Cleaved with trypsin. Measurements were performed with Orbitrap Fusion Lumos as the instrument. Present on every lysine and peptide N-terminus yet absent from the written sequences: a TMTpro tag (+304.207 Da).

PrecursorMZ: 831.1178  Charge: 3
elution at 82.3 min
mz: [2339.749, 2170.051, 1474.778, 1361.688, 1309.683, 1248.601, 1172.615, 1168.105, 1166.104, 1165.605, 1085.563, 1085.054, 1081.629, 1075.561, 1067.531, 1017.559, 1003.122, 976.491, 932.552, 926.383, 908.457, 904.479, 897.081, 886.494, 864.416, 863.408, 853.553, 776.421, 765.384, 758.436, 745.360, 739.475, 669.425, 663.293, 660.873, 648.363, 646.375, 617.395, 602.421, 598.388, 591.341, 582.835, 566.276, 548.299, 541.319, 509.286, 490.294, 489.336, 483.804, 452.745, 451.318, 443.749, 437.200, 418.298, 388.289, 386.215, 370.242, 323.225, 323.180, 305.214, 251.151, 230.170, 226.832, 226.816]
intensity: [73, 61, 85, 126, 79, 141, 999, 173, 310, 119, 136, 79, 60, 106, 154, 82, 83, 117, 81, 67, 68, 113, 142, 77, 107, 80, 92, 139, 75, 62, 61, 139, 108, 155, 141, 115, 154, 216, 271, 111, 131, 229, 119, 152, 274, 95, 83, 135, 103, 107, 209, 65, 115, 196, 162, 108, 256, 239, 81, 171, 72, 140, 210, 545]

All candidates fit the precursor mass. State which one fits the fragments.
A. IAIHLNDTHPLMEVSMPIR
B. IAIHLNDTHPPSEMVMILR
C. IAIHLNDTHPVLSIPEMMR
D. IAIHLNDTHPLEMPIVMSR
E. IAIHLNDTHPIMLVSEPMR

C, that is, IAIHLNDTHPVLSIPEMMR. Looking at matched b and y ions, we get 11 for A, 11 for B, 16 for C, 11 for D and 11 for E.

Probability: 99%
Peaks accounted for:
mz,ion
437.200,y3 +MMR
663.293,y5 +PE
863.408,y7 +SI
976.491,y8 +L
1075.561,y9 +V
1172.615,y10 +P
1309.683,y11 +H
418.298,b1 +I
489.336,b2 +A
602.421,b3 +I
739.475,b4 +H
370.242,b4^2+
483.804,b6^2+ +LN
1081.629,b7 +D
541.319,b7^2+
758.436,b11^2+
582.835,b8-18^2+
305.214,intact tag